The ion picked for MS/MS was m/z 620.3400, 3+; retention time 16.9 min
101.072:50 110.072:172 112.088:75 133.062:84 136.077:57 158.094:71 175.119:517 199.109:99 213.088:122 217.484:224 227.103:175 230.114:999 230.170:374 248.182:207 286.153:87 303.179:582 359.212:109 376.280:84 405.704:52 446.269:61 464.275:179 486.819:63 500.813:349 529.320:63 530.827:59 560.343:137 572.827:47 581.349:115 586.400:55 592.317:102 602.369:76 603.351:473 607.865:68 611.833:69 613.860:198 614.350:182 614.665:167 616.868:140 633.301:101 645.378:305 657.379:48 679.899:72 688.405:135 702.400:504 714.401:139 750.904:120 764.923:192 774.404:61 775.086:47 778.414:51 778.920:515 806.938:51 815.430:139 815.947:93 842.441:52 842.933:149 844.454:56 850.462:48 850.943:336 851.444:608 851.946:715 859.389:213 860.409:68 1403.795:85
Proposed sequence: [TMT6plex]-EGLNK[TMT6plex]PESNEQR (0.99)
Calculated monoisotopic mass: 1857.9950 Da
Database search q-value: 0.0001
From protein: Actin related protein 8 (Actr8, A0ABK0LPE7)
Taxon: Rattus norvegicus
Assignments: 303.179 y_2 | 175.119 y_1 | 778.920 b_10^2 | 230.170 whole tag | 500.813 b_5^2 | 859.389 y_7 | 613.860 b_7^2 | 614.665 parent-NH3^3 | 714.401 b_9^2 | 750.904 y_11^2 | 359.212 b_1 | 633.301 y_5 | 286.153 y_2-NH3 | 112.088 imm R-NH3 | 158.094 y_1-NH3 | 529.320 b_3 | 101.072 imm Q | 657.379 b_8^2

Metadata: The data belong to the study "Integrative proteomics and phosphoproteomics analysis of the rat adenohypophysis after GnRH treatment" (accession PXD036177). Sample from Rattus norvegicus. The sample: material: adenohypophysis; multiplexed conditions: negative control and GnRH (gonadorelin) treated. The protease here was trypsin. Acquisition: HCD on Q Exactive HF.